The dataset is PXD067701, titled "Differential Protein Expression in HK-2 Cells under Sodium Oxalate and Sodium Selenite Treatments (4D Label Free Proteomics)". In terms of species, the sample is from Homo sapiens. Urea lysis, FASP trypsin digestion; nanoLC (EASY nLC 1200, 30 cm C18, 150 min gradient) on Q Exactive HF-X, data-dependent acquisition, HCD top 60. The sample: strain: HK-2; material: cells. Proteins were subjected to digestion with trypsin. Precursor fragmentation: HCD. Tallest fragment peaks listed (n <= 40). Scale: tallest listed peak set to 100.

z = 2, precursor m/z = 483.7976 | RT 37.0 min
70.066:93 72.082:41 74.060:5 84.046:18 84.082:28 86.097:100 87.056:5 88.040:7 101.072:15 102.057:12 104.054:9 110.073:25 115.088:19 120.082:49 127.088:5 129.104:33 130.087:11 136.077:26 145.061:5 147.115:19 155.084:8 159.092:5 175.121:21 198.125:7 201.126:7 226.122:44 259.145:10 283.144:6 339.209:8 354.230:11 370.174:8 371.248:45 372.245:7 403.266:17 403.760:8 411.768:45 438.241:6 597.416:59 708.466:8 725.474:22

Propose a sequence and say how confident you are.
SGPQLLPVR - very strong, 98%

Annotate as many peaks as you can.
175.121,y1
371.248,y3
597.416,y5
725.474,y6
411.768,y7²⁺
145.061,b2
370.174,b4
127.088,internal GP-CO
155.084,internal GP
198.125,internal PQ-CO
226.122,internal PQ
283.144,internal GPQ
339.209,internal PQL
70.066,Imm-P
72.082,Imm-V
84.046,Imm-Q-NH3
86.097,Imm-L/I
101.072,Imm-Q

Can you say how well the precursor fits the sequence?
By calculation the m/z is 483.7902, which means an error of +15.3 ppm.

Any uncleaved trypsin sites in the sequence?
It has none.

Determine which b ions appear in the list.
b2 and b4.

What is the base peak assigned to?
That peak, m/z 86.097, is Imm-L/I: the immonium ion of leucine or isoleucine.